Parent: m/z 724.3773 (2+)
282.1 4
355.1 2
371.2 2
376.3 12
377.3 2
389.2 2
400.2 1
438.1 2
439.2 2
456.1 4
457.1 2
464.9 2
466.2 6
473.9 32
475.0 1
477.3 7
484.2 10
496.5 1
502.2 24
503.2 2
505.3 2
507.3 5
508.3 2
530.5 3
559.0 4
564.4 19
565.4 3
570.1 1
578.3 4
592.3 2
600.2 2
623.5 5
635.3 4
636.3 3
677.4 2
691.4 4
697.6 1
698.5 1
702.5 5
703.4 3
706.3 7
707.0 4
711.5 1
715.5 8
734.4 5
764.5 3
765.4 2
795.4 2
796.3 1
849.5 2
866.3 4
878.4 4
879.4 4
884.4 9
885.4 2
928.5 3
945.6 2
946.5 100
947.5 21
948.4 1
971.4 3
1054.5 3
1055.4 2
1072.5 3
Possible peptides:
- SDEGLPDGLSTK(+229.16) | 99%
Theoretical neutral mass: 1446.7405 Da; Mass error: -0.3 ppm; Explained intensity: 74%; From protein: RING finger protein 214 (RNF214, Q8ND24); Species: Homo sapiens
Explained peaks: 376.3 [y1]; 377.3 [y1+i]; 389.2 [b4]; 473.9 [y7²⁺]; 477.3 [y2]; 484.2 [b5-H2O]; 502.2 [b5]; 503.2 [b5+i]; 530.5 [y8²⁺]; 559.0 [y9²⁺]; 564.4 [y3]; 565.4 [y3+i]; 623.5 [y10²⁺]; 715.5 [prec-H2O²⁺]; 734.4 [y5]; 866.3 [b9-H2O]; 884.4 [b9]; 885.4 [b9+i]; 928.5 [y7-H2O]; 946.5 [y7]; 947.5 [y7+i]; 971.4 [b10]; 1054.5 [b11-H2O]; 1055.4 [b11-H2O+i]; 1072.5 [b11]

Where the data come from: The sample was prepared from Homo sapiens. Sample details: strain: SH-SY5Y; material: cell lysate; extract: streptavidin enrichment of probe-labelled proteins. Enzyme used for proteolysis: trypsin. Fragmentation: CID; instrument: Orbitrap Fusion Lumos. The fragment scans are low resolution (about ±0.5 m/z).